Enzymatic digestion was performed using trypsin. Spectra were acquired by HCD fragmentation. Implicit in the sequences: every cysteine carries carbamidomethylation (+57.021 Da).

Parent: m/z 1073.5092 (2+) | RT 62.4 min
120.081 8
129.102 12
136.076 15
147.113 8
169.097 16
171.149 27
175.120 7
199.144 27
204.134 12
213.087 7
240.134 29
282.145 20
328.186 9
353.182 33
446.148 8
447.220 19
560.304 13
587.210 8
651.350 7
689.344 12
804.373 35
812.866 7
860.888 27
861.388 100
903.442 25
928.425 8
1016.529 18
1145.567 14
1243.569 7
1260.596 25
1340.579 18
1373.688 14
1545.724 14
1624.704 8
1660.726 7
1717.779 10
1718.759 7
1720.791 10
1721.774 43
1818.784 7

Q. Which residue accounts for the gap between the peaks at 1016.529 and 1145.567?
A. Observed difference: 129.038. Matching residue: glutamate (E). Residue mass: 129.043.

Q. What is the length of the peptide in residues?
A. Length: 20 residues.

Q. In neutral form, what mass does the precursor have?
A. 2145.004 Da; that is (m/z − 1.00728) times 2.

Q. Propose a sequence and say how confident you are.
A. VVETGDGDLDELVDELNEGK
Confidence: 99%
Competing matches: nothing close

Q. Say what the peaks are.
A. y7 at 804.37, a2 at 171.15, b2 at 199.14, y8 at 903.44, y11 at 1260.60, y4 at 447.22, y9 at 1016.53, y10 at 1145.57, y14 at 1545.72, y12 at 1373.69, y5 at 560.30, y2 at 204.13, y6 at 689.34, y1-H2O at 129.10, y16 at 1717.78, b3 at 328.19, y1 at 147.11, b12 at 1243.57

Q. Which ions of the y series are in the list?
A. y1, y2, y4, y5, y6, y7, y8, y9, y10, y11, y12, y14 and y16.

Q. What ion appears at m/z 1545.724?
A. At m/z 1545.724 the ion is y14, which denotes the last 14 residues (GDLDELVDELNEGK), charge 1+.